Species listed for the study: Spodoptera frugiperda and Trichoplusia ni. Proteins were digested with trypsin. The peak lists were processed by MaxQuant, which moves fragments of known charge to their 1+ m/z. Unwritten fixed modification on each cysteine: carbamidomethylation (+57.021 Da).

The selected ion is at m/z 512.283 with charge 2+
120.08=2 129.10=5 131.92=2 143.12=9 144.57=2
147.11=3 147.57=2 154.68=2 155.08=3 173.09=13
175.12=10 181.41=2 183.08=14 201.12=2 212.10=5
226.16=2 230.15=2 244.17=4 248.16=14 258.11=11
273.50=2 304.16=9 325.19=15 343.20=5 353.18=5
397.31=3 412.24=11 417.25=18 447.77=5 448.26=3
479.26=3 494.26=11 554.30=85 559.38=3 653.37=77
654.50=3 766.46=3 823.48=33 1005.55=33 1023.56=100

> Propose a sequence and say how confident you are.
EAGIVHIER
How sure: 99%
Close rivals: none

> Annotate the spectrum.
1023.56 is precursor; 554.30 is y4; 653.37 is y5; 823.48 is y7; 417.25 is y3; 183.08 is b2-H2O; 173.09 is a2; 258.11 is b3; 412.24 is y7^2; 175.12 is y1; 304.16 is y2; 447.77 is y8^2; 353.18 is b4-H2O; 766.46 is y6; 479.26 is internal VHIE

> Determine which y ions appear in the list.
y1, y2, y3, y4, y5, y6, y7 and y8.

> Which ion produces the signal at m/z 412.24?
Assignment for m/z 412.24: y7^2, i.e. the last 7 residues (GIVHIER), charge 2+.

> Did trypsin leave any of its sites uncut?
The peptide contains none.